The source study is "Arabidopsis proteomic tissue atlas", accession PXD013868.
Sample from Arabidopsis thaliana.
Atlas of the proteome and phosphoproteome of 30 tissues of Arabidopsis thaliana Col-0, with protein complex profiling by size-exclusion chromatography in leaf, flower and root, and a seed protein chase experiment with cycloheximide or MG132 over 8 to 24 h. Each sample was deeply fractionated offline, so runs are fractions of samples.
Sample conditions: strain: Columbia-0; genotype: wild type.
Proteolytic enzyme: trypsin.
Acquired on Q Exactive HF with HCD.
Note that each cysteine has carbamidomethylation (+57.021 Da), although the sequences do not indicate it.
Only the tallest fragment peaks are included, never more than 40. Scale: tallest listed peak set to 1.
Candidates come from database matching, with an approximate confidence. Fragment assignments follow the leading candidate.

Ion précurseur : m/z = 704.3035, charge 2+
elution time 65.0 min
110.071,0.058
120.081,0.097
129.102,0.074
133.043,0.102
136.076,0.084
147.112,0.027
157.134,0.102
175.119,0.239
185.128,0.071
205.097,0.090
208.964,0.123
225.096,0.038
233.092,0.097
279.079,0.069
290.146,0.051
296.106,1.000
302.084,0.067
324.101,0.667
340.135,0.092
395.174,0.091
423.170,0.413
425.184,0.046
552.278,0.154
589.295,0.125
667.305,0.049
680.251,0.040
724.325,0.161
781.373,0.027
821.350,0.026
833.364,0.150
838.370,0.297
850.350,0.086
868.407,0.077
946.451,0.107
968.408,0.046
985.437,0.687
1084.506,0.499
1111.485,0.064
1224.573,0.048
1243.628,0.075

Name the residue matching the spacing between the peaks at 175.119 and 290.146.
Gap 115.027: aspartate (D), residue mass 115.027.

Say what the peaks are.
120.081 imm. F; 133.043 a1; 136.076 imm. Y; 175.119 y1; 290.146 y2; 296.106 a2; 324.101 b2; 395.174 a3; 423.170 b3; 552.278 y4; 667.305 y5; 724.325 y6; 821.350 y7-NH3; 838.370 y7; 968.408 y8-NH3; 985.437 y8; 1084.506 y9

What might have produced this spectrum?
CYVFNGDYVDR
Assignment confidence: near certain, 99%

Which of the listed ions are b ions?
b2 and b3.

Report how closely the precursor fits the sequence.
Error in ppm: 0.0 (calculated m/z 704.3035).